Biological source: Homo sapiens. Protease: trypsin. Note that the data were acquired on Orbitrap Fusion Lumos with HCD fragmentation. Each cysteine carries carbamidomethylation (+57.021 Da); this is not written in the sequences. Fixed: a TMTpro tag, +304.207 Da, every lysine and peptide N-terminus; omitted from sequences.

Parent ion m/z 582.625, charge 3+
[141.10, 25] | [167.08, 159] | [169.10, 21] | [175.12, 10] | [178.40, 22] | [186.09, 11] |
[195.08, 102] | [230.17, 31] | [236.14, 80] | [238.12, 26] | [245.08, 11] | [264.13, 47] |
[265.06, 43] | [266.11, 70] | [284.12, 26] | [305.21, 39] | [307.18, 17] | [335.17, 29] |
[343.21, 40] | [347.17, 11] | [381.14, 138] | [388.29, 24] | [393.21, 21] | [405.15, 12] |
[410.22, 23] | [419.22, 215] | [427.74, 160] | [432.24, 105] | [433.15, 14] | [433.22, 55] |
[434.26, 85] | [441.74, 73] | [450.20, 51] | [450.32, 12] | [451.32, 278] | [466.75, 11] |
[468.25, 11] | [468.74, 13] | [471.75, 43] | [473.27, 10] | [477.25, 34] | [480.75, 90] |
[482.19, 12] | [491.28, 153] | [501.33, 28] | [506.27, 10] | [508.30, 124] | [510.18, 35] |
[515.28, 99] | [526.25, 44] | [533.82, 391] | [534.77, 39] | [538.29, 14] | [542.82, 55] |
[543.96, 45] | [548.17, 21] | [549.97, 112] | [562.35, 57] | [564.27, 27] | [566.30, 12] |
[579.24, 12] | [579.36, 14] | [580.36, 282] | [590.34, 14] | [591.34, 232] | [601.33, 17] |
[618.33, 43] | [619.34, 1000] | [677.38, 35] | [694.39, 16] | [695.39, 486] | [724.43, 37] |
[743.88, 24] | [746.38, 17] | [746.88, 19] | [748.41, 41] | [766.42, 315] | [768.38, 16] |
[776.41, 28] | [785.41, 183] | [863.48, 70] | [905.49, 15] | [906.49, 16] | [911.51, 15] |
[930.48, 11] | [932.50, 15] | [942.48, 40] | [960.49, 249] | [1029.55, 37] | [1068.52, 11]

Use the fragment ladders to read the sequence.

The neutral mass calculated from the precursor m/z 582.625 and charge 3+ is 1744.853 Da.

y series, read from the C-terminus, beginning at water plus a proton (19.018):
y1 451.32: +432.30 = K(+304.21)
y2 580.36: +129.04 = E
y3 695.39: +115.03 = D
y4 766.42: +71.03 = A
y5 863.48: +97.06 = P
Delta mass, final y ion to intact peptide (MH+): 882.38 = an unresolved gap

Starting from a proton (1.007), the b series reads from the N-terminus:
b1 434.26: +433.25 = E with the terminal +304.21
b2 491.28: +57.02 = G
b3 619.34: +128.06 = Q

Joining the ladders at b 619.34 and y 863.48: 264.05 = an unresolved gap

These singly charged ions give only part of the sequence: EGQ[gap 264.05]PADEK.

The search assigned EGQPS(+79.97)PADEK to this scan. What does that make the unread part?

Gap 264.05 -> PS(+79.97) (264.051)
Calculated mass 1744.853 Da; observed 1744.853 Da.

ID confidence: 0.99
What each peak is:
* 141.10 = PA-CO internal
* 169.10 = PA internal
* 186.09 = GQ internal
* 245.08 = DE internal
* 265.06 = PS(+79.97) internal
* 284.12 = PAD internal
* 305.21 = tag ion
* 432.24 = y5++
* 433.15 = PS(+79.97)PA internal
* 434.26 = b1+
* 451.32 = y1+
* 466.75 = y6-H3PO4++
* 473.27 = b2-H2O+
* 491.28 = b2+
* 515.28 = y7-H3PO4++
* 548.17 = PS(+79.97)PAD internal
* 549.97 = parent-H3PO4+++
* 562.35 = y2-H2O+
* 564.27 = y7++
* 580.36 = y2+
* 591.34 = a3+
* 601.33 = b3-H2O+
* 619.34 = b3+
* 677.38 = y3-H2O+
* 695.39 = y3+
* 748.41 = y4-H2O+
* 766.42 = y4+
* 785.41 = b5-H3PO4+
* 863.48 = y5+
* 932.50 = y6-H3PO4+
* 1029.55 = y7-H3PO4+
* 1068.52 = b8-H3PO4+